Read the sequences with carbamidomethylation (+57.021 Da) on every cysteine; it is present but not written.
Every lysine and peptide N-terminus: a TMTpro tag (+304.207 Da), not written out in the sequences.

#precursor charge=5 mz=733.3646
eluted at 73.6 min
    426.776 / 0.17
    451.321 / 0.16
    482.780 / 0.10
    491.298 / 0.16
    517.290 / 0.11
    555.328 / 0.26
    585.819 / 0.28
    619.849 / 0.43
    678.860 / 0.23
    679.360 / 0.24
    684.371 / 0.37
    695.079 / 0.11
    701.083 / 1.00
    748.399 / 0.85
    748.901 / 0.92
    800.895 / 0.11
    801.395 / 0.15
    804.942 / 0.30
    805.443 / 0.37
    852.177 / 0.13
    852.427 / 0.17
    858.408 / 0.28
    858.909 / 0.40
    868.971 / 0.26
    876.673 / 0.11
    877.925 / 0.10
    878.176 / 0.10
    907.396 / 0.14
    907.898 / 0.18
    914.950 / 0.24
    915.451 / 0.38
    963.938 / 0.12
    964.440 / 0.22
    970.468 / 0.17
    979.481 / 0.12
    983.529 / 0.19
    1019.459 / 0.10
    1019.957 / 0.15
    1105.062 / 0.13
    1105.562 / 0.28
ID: KDEQEEQIQLDEDWHS(ph)DRGANK (0.99)
Modifications: phosphorylation on S16
Elemental formula: C134[13C]21H244N37[15N]6O56P
Theoretical neutral mass: 3661.7831 Da
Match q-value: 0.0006
Protein match: C2 domain-containing protein (PF3D7_0208100.1, O96168)
Organism: Plasmodium falciparum
Fragment assignments:
mz,ion
426.776,b2(2+)
451.321,y1
482.780,y6(2+)
491.298,b3(2+)
517.290,y7-98(2+)
555.328,b4(2+)
585.819,y8-98(2+)
619.849,b5(2+)
678.860,y9-98(2+)
679.360,y9-98(2+) iso1
684.371,b6(2+)
748.399,b7(2+)
748.901,b7(2+) iso1
800.895,y11-98(2+)
801.395,y11-98(2+) iso1
804.942,b8(2+)
805.443,b8(2+) iso1
858.408,y12-98(2+)
858.909,y12-98(2+) iso1
868.971,b9(2+)
907.396,y12(2+)
907.898,y12(2+) iso1
914.950,y13-98(2+)
915.451,y13-98(2+) iso1
963.938,y13(2+)
964.440,y13(2+) iso1
1019.459,y14-17(2+)
1019.957,y14-17(2+) iso1
1105.062,b13(2+)
1105.562,b13(2+) iso1

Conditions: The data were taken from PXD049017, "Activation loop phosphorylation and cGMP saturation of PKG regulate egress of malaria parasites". Sample organism: Plasmodium falciparum 3D7. Conditions of this sample: strain: 3D7; material: schizonts; treatment: compound 2 for 2 h then washout for 15 min; extract: phosphopeptides (SMOAC TiO2 and Fe-NTA), high pH reversed-phase fraction; tmt mix: PKG-GFP control, pkg T695A and pkg T695E lines (rapamycin treated), 3 biological x 2 technical replicates; fraction: 4. Peptides were generated by digestion with trypsin. Fragmentation by CID; spectra measured on Orbitrap Eclipse.